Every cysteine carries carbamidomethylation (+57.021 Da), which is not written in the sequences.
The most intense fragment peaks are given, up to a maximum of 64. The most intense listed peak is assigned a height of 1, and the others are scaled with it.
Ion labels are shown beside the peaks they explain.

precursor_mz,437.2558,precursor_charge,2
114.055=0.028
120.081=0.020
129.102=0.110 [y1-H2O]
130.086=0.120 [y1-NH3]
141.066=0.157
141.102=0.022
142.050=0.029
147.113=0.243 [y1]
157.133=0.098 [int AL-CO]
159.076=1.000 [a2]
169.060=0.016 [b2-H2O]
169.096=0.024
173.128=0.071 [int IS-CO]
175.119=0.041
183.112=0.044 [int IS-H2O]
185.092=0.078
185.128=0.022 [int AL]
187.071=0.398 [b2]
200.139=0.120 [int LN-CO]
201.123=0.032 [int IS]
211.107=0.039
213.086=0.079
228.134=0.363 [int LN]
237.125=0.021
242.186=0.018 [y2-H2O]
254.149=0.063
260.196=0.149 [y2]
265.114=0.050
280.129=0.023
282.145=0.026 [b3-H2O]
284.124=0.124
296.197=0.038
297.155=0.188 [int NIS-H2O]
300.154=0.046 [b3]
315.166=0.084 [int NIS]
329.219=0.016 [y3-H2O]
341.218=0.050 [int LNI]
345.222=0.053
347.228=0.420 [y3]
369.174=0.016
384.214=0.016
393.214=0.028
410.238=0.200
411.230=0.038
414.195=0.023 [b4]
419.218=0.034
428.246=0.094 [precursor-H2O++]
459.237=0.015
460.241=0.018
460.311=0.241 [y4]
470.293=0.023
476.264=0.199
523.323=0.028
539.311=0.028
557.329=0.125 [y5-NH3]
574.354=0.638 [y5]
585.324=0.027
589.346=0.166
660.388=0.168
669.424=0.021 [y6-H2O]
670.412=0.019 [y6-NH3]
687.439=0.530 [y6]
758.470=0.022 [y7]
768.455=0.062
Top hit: DALNISIK (confident)
Modifications: none; Formula: C38H68N10O13; Cleavages seen: 7 of 7; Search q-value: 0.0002; Order not fixed by the main ion series: none

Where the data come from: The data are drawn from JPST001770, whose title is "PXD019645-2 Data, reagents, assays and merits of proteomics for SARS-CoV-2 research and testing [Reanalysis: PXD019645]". Protein digestion was performed with trypsin. The peptides were measured on Orbitrap Fusion Lumos.